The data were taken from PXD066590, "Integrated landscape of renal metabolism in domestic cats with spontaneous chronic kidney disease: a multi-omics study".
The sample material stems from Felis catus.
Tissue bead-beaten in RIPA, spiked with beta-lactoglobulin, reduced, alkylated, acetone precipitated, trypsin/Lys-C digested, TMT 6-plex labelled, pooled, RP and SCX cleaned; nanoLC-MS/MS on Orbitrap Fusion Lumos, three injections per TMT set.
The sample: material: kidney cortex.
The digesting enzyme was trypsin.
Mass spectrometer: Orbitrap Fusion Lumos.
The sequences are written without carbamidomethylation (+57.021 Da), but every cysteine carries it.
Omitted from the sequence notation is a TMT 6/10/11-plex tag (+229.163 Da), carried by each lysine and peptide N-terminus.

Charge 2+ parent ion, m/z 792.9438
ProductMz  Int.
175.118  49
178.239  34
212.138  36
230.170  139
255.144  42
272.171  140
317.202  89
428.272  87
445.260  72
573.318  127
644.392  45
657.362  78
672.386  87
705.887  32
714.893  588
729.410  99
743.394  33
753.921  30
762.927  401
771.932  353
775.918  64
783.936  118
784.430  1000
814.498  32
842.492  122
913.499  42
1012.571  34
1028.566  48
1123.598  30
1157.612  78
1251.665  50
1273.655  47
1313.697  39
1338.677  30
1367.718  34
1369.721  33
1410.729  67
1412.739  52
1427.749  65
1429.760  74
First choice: SQQVGLWERPR
Probability: 0.99
Competing matches: n/a
Formula: C67[13C]4H114N21[15N]O19
Theoretical neutral mass: 1583.8735 Da
Precursor error: -0.3 ppm
Bonds covered: 10 of 10
From protein: Alpha-methylacyl-CoA racemase (SLC45A2, A0ABI7Y157)
Organism: Felis catus
Order not shown by the fragments: none
What each peak is:
784.430	parent-17(2+)
272.171	y2
230.170	tag ion
573.318	b3
842.492	b6
783.936	parent-18(2+)
729.410	b5
317.202	b1
428.272	y3
672.386	b4
1157.612	b8
657.362	b9(2+)
445.260	b2
1251.665	y10-17
175.118	y1
1028.566	b7
644.392	a4
913.499	y7
255.144	y2-17
1012.571	y8
743.394	y5
814.498	a6
705.887	b10(2+)
1123.598	y9-17